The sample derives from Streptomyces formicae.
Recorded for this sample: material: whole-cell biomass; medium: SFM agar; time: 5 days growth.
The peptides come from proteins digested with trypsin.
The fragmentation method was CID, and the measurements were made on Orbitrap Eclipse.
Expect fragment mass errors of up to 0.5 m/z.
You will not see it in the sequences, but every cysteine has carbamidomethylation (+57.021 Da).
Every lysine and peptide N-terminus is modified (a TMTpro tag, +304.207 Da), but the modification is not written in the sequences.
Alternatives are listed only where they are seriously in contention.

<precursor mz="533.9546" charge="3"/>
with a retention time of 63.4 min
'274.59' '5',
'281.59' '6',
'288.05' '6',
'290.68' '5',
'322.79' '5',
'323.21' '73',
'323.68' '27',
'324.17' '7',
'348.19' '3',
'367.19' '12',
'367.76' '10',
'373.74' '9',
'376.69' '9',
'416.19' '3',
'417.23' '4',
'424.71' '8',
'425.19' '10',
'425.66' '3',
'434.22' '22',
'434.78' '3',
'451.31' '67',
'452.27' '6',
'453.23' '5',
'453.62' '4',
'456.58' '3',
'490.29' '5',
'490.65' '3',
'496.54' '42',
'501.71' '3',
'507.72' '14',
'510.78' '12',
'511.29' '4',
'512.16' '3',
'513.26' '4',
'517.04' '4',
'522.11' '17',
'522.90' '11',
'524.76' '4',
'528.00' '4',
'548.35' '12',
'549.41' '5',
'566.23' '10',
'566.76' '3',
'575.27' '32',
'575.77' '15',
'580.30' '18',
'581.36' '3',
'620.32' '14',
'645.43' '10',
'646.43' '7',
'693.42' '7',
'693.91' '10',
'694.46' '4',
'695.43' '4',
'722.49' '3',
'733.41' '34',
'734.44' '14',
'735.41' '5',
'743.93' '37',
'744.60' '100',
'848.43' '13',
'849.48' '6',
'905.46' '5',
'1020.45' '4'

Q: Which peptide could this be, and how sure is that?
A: EWIDGDEK
Confidence: 99%

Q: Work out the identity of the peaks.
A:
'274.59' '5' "n/a",
'281.59' '6' "n/a",
'288.05' '6' "n/a",
'290.68' '5' "y2²⁺",
'322.79' '5' "n/a",
'323.21' '73' "n/a",
'323.68' '27' "n/a",
'324.17' '7' "n/a",
'348.19' '3' "y3²⁺",
'367.19' '12' "b3²⁺",
'367.76' '10' "n/a",
'373.74' '9' "n/a",
'376.69' '9' "y4²⁺",
'416.19' '3' "n/a",
'417.23' '4' "n/a",
'424.71' '8' "b4²⁺",
'425.19' '10' "n/a",
'425.66' '3' "n/a",
'434.22' '22' "b1 or y5²⁺",
'434.78' '3' "n/a",
'451.31' '67' "y1",
'452.27' '6' "y1 M+1",
'453.23' '5' "n/a",
'453.62' '4' "n/a",
'456.58' '3' "n/a",
'490.29' '5' "n/a",
'490.65' '3' "n/a",
'496.54' '42' "n/a",
'501.71' '3' "n/a",
'507.72' '14' "n/a",
'510.78' '12' "b6²⁺",
'511.29' '4' "n/a",
'512.16' '3' "n/a",
'513.26' '4' "n/a",
'517.04' '4' "n/a",
'522.11' '17' "n/a",
'522.90' '11' "n/a",
'524.76' '4' "n/a",
'528.00' '4' "n/a",
'548.35' '12' "n/a",
'549.41' '5' "n/a",
'566.23' '10' "b7-H2O²⁺",
'566.76' '3' "n/a",
'575.27' '32' "b7²⁺",
'575.77' '15' "n/a",
'580.30' '18' "y2",
'581.36' '3' "y2 M+1",
'620.32' '14' "b2",
'645.43' '10' "n/a",
'646.43' '7' "n/a",
'693.42' '7' "n/a",
'693.91' '10' "n/a",
'694.46' '4' "n/a",
'695.43' '4' "n/a",
'722.49' '3' "n/a",
'733.41' '34' "b3",
'734.44' '14' "b3 M+1",
'735.41' '5' "n/a",
'743.93' '37' "n/a",
'744.60' '100' "n/a",
'848.43' '13' "b4",
'849.48' '6' "b4 M+1",
'905.46' '5' "b5",
'1020.45' '4' "b6"

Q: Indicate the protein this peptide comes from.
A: Probable adenylyltransferase/sulfurtransferase MoeZ (KY5_5290, A0A291QFH4), residues 296 to 303.